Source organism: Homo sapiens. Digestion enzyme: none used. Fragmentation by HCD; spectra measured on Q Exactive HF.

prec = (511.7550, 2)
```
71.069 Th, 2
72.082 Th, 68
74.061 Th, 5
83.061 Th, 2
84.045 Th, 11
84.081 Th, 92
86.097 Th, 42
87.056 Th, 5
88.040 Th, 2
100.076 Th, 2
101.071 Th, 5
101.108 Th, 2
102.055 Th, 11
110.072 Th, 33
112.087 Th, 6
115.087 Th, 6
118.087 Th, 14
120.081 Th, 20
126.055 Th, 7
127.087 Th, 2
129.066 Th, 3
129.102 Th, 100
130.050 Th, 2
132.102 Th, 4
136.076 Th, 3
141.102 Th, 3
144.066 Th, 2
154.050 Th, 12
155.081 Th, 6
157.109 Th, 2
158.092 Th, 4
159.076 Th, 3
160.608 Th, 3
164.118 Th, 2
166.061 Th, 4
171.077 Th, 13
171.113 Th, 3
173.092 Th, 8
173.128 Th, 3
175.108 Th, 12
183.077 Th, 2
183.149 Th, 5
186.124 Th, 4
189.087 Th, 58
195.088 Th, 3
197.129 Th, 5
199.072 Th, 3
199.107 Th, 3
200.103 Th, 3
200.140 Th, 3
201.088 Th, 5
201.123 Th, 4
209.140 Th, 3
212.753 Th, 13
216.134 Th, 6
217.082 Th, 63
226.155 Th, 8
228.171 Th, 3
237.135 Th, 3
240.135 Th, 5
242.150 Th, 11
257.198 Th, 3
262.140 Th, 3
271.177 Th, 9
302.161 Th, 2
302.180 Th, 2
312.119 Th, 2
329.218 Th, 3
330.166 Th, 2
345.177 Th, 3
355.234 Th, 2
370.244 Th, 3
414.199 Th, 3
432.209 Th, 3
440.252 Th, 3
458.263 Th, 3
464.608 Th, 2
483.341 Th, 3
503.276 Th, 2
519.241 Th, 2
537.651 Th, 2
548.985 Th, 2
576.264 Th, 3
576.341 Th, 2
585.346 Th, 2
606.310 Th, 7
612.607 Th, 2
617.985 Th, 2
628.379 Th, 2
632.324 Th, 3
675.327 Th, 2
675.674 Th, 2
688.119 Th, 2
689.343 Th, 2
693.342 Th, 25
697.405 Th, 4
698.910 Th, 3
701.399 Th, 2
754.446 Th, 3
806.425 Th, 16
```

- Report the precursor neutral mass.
  The m/z less the proton mass (1.00728), all multiplied by 2, is 1021.495 Da.

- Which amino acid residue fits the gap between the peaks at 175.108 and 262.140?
  gap=87.032; residue=serine (S); residue mass=87.032

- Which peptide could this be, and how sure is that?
  1. SEISKESSGV - confident, 99%

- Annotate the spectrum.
  118.087 -> y1, 175.108 -> y2, 262.140 -> y3, 606.310 -> y6, 693.342 -> y7, 806.425 -> y8, 217.082 -> b2, 330.166 -> b3, 100.076 -> y1-H2O, 675.327 -> y7-H2O, 199.072 -> b2-H2O, 189.087 -> a2, 329.218 -> internal ISK, 345.177 -> internal SKE, 432.209 -> internal SKES, 458.263 -> internal EISK, 72.082 -> V immonium, 84.045 -> E-H2O immonium, 84.081 -> K-NH3 immonium, 86.097 -> L/I immonium, 101.108 -> K immonium, 102.055 -> E immonium